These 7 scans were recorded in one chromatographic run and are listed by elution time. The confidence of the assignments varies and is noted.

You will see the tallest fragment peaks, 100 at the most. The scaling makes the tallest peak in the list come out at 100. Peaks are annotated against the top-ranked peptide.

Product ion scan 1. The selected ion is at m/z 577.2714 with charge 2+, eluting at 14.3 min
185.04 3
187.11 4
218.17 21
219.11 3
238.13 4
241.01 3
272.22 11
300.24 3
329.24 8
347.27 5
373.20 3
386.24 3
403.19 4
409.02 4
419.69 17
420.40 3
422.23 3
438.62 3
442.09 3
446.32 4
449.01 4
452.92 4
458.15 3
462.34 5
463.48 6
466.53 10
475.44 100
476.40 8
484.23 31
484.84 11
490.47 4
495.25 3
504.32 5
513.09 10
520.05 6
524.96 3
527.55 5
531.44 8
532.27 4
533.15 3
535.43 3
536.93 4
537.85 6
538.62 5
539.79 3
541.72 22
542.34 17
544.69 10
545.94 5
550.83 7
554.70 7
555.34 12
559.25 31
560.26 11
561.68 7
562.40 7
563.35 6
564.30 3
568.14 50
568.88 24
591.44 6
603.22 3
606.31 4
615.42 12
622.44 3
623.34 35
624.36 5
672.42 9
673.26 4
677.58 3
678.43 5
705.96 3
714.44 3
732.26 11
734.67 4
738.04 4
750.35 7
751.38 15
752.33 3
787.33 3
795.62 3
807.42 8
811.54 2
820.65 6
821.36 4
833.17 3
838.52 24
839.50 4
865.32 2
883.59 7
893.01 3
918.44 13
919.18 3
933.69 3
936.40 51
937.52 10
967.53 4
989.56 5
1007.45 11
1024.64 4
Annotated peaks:
187.11  b2
218.17  y2
329.24  y3-H2O
347.27  y3
403.19  b4
419.69  y7++
475.44  y8-H2O++
484.23  y8++
541.72  y9++
568.14  precursor-H2O++
606.31  y5-NH3
623.34  y5
624.36  y5 iso1
751.38  y6
752.33  y6 iso1
807.42  b7
838.52  y7
839.50  y7 iso1
918.44  b8-H2O
936.40  b8
937.52  b8 iso1
967.53  y8
1007.45  b9
ID: ADESKFEQ[+0.9840]AK
Confidence: firm, 99%
Modifications: deamidation on Q8; Chemical formula: C49H76N12O20; Theoretical neutral mass: 1152.5299 Da; Residues the ladder does not order: F6-E7

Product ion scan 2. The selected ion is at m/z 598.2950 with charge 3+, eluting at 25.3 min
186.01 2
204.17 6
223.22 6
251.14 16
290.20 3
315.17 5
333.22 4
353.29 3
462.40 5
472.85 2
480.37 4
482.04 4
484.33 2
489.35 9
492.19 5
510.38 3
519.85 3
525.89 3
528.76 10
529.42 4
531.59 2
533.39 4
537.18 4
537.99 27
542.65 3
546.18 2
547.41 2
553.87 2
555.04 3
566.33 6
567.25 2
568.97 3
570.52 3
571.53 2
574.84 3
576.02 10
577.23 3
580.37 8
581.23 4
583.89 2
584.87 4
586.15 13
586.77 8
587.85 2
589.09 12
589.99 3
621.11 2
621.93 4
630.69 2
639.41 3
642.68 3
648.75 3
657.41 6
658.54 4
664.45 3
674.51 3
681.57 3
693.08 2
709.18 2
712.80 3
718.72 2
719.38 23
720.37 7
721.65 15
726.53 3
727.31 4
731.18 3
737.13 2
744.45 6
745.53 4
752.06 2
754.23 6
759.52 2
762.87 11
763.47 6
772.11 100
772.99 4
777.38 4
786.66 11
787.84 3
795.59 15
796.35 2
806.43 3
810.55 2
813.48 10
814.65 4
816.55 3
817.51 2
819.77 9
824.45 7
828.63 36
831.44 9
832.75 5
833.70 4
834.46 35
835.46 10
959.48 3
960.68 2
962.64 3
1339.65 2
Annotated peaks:
204.17  y2
223.22  a2
251.14  b2
333.22  y3
480.37  b9++
510.38  b5
528.76  b10-H2O++
533.39  y5
537.99  b10++
566.33  b11++
657.41  b6
719.38  y7
720.37  y7 iso1
721.65  y14++
744.45  b7
745.53  b7 iso1
762.87  y15-H2O++
772.11  y15++
786.66  b15-H2O++
795.59  b15++
813.48  b8-H2O
814.65  b8-H2O iso1
819.77  y16-H2O++ or y16-NH3++
828.63  y16++
831.44  b8
834.46  y8
835.46  y8 iso1
959.48  b9
960.68  b9 iso1
ID: HLTGTFSSKN[+0.9840]GETVEGK
Confidence: firm, 98%
Modifications: deamidation on N10; Chemical formula: C76H121N21O29; Theoretical neutral mass: 1791.8639 Da; Residues the ladder does not order: G4-T5, T13-V14, G16-K17

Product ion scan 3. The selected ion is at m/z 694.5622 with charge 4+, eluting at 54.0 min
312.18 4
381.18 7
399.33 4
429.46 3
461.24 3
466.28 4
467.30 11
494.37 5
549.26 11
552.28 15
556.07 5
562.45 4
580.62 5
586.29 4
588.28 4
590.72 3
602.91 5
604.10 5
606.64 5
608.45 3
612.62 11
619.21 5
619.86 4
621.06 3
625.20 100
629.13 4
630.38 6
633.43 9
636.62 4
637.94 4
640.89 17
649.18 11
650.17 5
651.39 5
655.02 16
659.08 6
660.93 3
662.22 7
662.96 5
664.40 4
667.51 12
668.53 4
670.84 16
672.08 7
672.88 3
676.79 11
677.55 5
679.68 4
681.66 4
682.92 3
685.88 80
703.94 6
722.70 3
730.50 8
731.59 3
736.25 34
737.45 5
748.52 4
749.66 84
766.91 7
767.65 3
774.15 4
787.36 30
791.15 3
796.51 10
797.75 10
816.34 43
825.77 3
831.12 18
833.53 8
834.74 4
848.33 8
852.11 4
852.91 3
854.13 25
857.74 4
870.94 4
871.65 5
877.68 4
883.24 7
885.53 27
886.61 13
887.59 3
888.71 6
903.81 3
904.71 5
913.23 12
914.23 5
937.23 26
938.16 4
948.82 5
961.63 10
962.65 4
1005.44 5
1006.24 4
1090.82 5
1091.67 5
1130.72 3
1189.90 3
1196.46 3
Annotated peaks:
467.30  y8++
552.28  y5
625.20  y16+++
667.51  y6 or b6
670.84  y17+++
749.66  y19+++
787.36  y20+++
796.51  y7
816.34  y21+++
831.12  y14++
854.13  y22+++
885.53  b8-H2O
886.61  b8-H2O iso1
913.23  b16-H2O++
937.23  y16++
ID: ESLSIHVHPDNSYAYEHEN[+0.9840]GQYGK
Confidence: good, 90%
Modifications: deamidation on N19; Chemical formula: C121H171N33O43; Theoretical neutral mass: 2774.2209 Da; Residues the ladder does not order: E1-S2, H6-V7, P9-D10, N11-E16, E18-N19, G20-K24

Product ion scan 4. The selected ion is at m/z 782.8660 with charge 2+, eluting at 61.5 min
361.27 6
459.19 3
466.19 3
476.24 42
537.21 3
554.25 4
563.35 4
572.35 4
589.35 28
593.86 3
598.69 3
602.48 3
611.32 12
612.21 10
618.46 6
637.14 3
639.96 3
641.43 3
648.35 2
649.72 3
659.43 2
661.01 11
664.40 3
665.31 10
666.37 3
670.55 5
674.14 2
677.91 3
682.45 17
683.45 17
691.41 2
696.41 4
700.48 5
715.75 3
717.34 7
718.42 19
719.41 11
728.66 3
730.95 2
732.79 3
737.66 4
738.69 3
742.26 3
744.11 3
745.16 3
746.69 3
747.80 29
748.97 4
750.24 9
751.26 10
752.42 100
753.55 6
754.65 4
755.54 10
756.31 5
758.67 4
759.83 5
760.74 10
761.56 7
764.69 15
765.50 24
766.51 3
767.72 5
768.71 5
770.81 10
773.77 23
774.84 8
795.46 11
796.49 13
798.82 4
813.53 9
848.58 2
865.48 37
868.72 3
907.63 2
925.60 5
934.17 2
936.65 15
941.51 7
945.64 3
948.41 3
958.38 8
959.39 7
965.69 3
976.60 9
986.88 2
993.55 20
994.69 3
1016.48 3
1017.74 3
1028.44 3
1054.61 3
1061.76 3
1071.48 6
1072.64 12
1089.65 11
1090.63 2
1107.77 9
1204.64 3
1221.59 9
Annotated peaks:
361.27  y3
459.19  y4-NH3
476.24  y4
554.25  b5-H2O
589.35  y5
611.32  b6-H2O
661.01  y12++
700.48  b7
718.42  y13++
752.42  y6
753.55  y6 iso1
773.77  precursor-H2O++
795.46  b8-H2O
796.49  b8-NH3
813.53  b8
865.48  y7
936.65  y8
958.38  b9-H2O
976.60  b9 or y9-NH3
993.55  y9
994.69  y9 iso1
1071.48  b10-H2O
1089.65  b10
1221.59  y11
ID: EDVNNGAIYIN[+0.9840]GER
Confidence: firm, 98%
Modifications: deamidation on N11; Chemical formula: C65H101N19O26; Theoretical neutral mass: 1563.7165 Da; Residues the ladder does not order: G12-R14

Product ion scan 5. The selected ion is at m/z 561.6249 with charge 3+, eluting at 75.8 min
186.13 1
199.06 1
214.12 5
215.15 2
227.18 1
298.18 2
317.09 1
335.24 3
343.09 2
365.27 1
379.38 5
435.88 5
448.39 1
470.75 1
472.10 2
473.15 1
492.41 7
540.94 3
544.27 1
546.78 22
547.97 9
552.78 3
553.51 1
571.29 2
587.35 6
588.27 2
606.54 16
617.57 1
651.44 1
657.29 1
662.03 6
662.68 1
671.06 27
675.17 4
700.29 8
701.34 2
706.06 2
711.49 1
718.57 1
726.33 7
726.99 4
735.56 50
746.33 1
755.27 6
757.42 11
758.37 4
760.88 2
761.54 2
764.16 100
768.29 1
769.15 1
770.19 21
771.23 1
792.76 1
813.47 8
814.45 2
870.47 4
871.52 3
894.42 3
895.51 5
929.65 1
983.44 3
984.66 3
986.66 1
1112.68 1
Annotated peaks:
214.12  b2
335.24  y3
379.38  y7++
435.88  y8++
472.10  b4
587.35  y5
588.27  y5 iso1
606.54  y11++
662.03  y12-H2O++
671.06  y12++
675.17  b12++
726.33  y13-H2O++
735.56  y13++
757.42  y7
758.37  y7 iso1
764.16  y14++
813.47  b7
814.45  b7 iso1
870.47  y8
871.52  y8 iso1
ID: [+57.0215]-VGEEVEIIGLHDTSK
Confidence: fair, 70%
Close rivals: other (speculative, 30%)

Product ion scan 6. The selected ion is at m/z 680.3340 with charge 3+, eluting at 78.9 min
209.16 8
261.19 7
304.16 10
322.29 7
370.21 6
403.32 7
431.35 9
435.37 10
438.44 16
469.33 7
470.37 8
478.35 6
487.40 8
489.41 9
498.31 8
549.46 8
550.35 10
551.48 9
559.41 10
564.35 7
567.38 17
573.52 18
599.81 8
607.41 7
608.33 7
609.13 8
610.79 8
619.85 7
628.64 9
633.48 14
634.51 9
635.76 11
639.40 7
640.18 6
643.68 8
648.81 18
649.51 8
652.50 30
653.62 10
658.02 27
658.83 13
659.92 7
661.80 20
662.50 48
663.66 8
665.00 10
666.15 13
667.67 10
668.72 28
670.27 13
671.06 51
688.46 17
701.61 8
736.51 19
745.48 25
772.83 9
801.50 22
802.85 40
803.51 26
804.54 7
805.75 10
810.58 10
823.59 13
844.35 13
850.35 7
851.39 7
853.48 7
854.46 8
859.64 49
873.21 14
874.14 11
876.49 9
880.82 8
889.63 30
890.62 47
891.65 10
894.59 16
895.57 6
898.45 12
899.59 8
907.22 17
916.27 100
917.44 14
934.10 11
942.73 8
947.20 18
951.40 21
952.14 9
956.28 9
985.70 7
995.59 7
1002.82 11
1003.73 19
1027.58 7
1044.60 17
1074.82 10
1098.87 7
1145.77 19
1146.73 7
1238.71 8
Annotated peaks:
209.16  b2
322.29  b3
431.35  y3
435.37  b4
489.41  b10-H2O++
498.31  b10++
550.35  b5
559.41  y4
564.35  y9-H2O++
573.52  y9++ or y15+++
607.41  b6
609.13  y10++
619.85  b12++
652.50  y11++
688.46  y5
736.51  b7 or y13-H2O++
745.48  y13++
801.50  y6
802.85  y14++
823.59  b8
859.64  y15++
876.49  b9-H2O
894.59  b9
895.57  b9 iso1
916.27  y16++
947.20  b17++
995.59  b10
1027.58  y8-NH3
1044.60  y8
1145.77  y9
1146.73  y9 iso1
1238.71  b12
ID: HALLN[+0.9840]GESATQDIEQHFK
Confidence: firm, 98%
Modifications: deamidation on N5; Chemical formula: C88H135N25O31; Theoretical neutral mass: 2037.9756 Da; Residues the ladder does not order: H1-A2, Q11-D12, H16-F17

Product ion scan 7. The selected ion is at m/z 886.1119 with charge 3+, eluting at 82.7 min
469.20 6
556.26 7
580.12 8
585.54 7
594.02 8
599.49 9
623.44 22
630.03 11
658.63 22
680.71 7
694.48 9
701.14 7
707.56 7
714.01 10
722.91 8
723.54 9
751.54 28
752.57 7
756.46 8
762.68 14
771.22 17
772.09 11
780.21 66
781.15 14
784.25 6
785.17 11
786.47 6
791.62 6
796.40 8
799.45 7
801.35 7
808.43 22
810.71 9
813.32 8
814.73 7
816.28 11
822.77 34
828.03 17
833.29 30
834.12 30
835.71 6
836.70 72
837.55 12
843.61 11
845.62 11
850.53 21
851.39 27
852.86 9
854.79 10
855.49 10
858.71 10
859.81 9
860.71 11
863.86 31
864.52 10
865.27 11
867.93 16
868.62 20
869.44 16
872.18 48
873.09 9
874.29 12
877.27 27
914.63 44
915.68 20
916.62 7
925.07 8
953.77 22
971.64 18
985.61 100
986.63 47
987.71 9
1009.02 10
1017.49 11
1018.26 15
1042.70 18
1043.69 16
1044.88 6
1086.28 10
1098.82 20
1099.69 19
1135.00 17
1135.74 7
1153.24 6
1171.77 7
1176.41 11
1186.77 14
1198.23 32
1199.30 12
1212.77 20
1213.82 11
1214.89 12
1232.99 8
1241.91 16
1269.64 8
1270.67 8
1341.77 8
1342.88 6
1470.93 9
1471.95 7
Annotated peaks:
594.02  b10++
599.49  b5
623.44  y5
658.63  b11++
722.91  b12++
751.54  y6
752.57  y6 iso1
756.46  b7-NH3
780.21  b13++
836.70  b14++
872.18  b15++
914.63  y7
915.68  y7 iso1
953.77  b16++
985.61  y8
986.63  y8 iso1
1086.28  y18++
1098.82  y9
1135.00  b19++
1186.77  b10
1212.77  y10
1213.82  y10 iso1
1241.91  b21++
1341.77  y11
1342.88  y11 iso1
1470.93  y12
1471.95  y12 iso1
ID: AREELSSDK[+57.0215]LEENIAYQYATIR
Confidence: tentative, 40%
Close rivals: AREELSSD[+57.0215]KLEENIAYQYATIR (speculative, 20%); other (tentative, 40%)

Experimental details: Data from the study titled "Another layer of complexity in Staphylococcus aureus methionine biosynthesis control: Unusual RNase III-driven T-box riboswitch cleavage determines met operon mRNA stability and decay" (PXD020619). The sample was obtained from Staphylococcus aureus subsp. aureus str. Newman. Experimental condition: strain: Newman; material: cells; medium: chemically defined medium without methionine; treatment: methionine addition after methionine deprivation; dose: 10 mM methionine; time: 60 min after methionine addition; method: Orbitrap Elite, label-free. Protease: trypsin. Fragmented using CID. The fragment scans are low resolution (about ±0.5 m/z).